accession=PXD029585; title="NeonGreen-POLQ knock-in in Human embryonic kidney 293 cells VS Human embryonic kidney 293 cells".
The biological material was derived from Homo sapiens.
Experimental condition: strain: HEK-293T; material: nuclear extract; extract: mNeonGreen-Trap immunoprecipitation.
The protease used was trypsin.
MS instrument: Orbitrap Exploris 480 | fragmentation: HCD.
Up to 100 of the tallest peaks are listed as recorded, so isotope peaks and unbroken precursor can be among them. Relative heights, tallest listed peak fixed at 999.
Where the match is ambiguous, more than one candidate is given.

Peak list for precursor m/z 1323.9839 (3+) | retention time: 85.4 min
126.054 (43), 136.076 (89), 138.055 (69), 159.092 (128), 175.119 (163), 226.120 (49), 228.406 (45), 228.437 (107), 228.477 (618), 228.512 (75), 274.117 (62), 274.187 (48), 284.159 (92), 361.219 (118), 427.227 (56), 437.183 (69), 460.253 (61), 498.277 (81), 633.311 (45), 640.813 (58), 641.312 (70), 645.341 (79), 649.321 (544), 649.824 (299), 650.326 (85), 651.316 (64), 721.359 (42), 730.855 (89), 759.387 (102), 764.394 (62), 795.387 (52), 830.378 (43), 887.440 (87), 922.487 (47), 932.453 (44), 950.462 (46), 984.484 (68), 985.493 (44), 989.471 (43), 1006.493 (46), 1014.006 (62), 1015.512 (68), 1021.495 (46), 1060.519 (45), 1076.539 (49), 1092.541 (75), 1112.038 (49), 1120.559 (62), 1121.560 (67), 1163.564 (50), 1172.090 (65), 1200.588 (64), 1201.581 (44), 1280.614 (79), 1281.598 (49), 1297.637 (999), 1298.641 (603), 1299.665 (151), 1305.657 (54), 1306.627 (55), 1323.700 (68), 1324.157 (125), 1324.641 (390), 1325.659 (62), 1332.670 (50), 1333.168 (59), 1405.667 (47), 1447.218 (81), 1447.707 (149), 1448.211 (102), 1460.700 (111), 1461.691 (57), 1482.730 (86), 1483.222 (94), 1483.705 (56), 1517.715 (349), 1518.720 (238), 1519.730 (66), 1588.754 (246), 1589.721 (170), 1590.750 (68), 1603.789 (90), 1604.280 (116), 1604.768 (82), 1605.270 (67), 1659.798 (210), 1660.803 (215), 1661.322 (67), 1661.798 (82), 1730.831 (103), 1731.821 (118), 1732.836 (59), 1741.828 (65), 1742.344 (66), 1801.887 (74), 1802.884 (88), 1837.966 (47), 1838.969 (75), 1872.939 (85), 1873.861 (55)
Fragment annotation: 136.076 is imm(Y), 159.092 is imm(W), 175.119 is y1, 274.117 is int. SW, 274.187 is y2, 284.159 is b3-H2O, 361.219 is y3, 427.227 is int. LNQA, 437.183 is int. SWY, 498.277 is y4, 633.311 is b5-H2O, 640.813 is y11-NH3++, 641.312 is y11-NH3++ isotope, 645.341 is y5, 649.321 is y11++, 649.824 is y11++ isotope, 650.326 is y11++ 2nd isotope, 651.316 is b5, 730.855 is y12++, 759.387 is y6, 764.394 is b6, 887.440 is y7, 989.471 is b8-NH3, 1006.493 is b8, 1014.006 is b20++, 1015.512 is y8, 1060.519 is b9-NH3, 1076.539 is b22-NH3++, 1112.038 is b23-NH3++, 1120.559 is b23++, 1200.588 is y10, 1201.581 is y10 isotope, 1280.614 is y11-NH3, 1297.637 is y11, 1298.641 is y11 isotope, 1306.627 is b12, 1332.670 is y27++, 1333.168 is y27++ isotope, 1405.667 is b30-NH3++, 1447.218 is y30++, 1447.707 is y30++ isotope, 1448.211 is y30++ 2nd isotope, 1460.700 is y12, 1482.730 is y31++, 1483.222 is y31++ isotope, 1517.715 is y13, 1518.720 is y13 isotope, 1519.730 is y13 2nd isotope, 1588.754 is y14, 1603.789 is y33++, 1604.280 is y33++ isotope, 1604.768 is y33++ 2nd isotope, 1605.270 is y33++ 3rd isotope, 1659.798 is y15, 1660.803 is y15 isotope, 1661.798 is y15 2nd isotope, 1730.831 is y16, 1731.821 is y16 isotope, 1732.836 is y16 2nd isotope, 1741.828 is y35++, 1742.344 is y35++ isotope, 1801.887 is y17, 1802.884 is y17 isotope, 1872.939 is y18
Proposed peptide: LTSWYLNQAGGDLGHLASAAAAAAAAGYPGQQQNFHSVR
Confidence: near certain
Competing matches: none
Formula: C175H261N53O54; Bond coverage: 24 of 38; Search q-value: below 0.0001; Protein: Forkhead box protein C1 (FOXC1, Q12948); Position in protein: 470-508; Observed mass: 3968.930 Da